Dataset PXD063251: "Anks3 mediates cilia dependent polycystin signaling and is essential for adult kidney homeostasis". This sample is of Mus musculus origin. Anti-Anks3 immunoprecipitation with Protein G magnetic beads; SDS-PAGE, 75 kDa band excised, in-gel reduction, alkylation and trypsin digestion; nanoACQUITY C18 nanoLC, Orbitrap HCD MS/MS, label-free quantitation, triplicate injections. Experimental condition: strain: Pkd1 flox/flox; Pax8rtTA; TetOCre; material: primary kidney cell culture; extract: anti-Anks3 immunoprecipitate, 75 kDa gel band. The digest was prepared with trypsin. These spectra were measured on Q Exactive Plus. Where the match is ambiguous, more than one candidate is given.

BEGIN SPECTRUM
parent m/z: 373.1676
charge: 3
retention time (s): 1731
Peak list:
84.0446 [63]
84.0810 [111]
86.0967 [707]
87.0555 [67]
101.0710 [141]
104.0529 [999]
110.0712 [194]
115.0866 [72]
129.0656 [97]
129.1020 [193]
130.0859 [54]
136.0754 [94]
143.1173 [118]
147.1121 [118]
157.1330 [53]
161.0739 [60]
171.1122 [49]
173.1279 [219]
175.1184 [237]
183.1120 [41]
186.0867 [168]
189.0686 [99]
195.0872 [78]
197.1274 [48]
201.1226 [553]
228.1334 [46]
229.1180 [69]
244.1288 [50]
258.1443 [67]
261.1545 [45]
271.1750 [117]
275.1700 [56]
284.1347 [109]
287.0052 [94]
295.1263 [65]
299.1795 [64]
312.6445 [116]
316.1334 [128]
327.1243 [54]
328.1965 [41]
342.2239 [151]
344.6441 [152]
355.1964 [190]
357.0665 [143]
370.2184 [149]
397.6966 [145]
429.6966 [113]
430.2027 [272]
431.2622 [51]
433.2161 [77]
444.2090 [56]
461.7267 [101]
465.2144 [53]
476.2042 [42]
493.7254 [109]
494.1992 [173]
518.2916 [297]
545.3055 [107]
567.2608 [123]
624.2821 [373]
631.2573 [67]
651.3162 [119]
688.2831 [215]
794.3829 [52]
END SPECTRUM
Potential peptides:
#1 MGAGLGHGM(+15.99)DR 0.99
PTMs: oxidation on M9 | Formula: C43H72N16O15S2 | Calculated mass: 1116.4804 Da | Precursor mass error: +0.5 ppm | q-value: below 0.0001 | From protein: Heterogeneous nuclear ribonucleoprotein M (Hnrnpm, Q9D0E1) | Residues: 418-428 | Measured neutral mass: 1116.481 Da | Stretches of unproven order: G4-L5, G8-D10
Fragment ions: 175.12 -> y(1), 494.20 -> y(4), 631.26 -> y(5), 316.13 -> y(5)^2, 688.28 -> y(6), 344.64 -> y(6)^2, 429.70 -> y(8)^2, 465.21 -> y(9)^2, 493.73 -> y(10)^2, 189.07 -> b(2), 430.20 -> y(4)-64, 567.26 -> y(5)-64, 284.13 -> y(5)-64^2, 624.28 -> y(6)-64, 312.64 -> y(6)-64^2, 794.38 -> y(8)-64, 397.70 -> y(8)-64^2, 433.22 -> y(9)-64^2, 461.73 -> y(10)-64^2, 161.07 -> a(2), 101.07 -> int GA-28, 129.07 -> int GA, 143.12 -> int GL-28, 171.11 -> int GL, 186.09 -> int GAG, 195.09 -> int GH, 228.13 -> int GLG, 86.10 -> imm L/I, 104.05 -> imm M, 110.07 -> imm H